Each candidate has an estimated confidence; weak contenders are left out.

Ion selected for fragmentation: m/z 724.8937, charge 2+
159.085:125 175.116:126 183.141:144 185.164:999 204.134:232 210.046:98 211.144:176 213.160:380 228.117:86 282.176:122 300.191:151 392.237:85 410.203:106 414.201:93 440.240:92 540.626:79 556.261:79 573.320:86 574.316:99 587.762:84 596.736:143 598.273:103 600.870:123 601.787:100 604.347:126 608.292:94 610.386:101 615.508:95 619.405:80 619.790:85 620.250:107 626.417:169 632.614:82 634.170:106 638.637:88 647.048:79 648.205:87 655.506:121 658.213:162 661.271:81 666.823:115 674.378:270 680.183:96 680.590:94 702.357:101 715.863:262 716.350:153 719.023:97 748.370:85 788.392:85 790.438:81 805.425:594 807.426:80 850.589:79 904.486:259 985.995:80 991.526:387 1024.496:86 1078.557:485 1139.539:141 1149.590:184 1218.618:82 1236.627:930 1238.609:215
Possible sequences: {"LVSASSVMTQQLGK": "99%"}
Molecular formula: C61H109N17O21S | Monoisotopic mass: 1447.7705 Da | Precursor error: +1.6 ppm | Matched intensity: 47% | Source protein: Pyruvate kinase (PYKI, A0A125YPV4) | Position in protein: 22-35 | Protein's organism: Toxoplasma gondii | Observed mass: 1447.773 Da
Annotation:
* 185.16 = a2
* 204.13 = y2
* 213.16 = b2
* 300.19 = b3
* 674.38 = y6
* 788.39 = y7-NH3
* 805.43 = y7
* 904.49 = y8
* 991.53 = y9
* 1078.56 = y10
* 1149.59 = y11
* 1218.62 = y12-H2O
* 1236.63 = y12

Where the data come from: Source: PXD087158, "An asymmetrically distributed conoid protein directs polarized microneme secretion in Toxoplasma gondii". Derived from Toxoplasma gondii ME49. Biotinylated proteins enriched on streptavidin magnetic beads, separated by SDS-PAGE, in-gel reduced, alkylated and trypsin-digested; peptides analysed by LC-MS/MS on Orbitrap Astral and Orbitrap Eclipse. Experimental condition: extract: streptavidin enrichment of biotinylated proteins, in-gel tryptic digest. Peptides were generated by digestion with trypsin.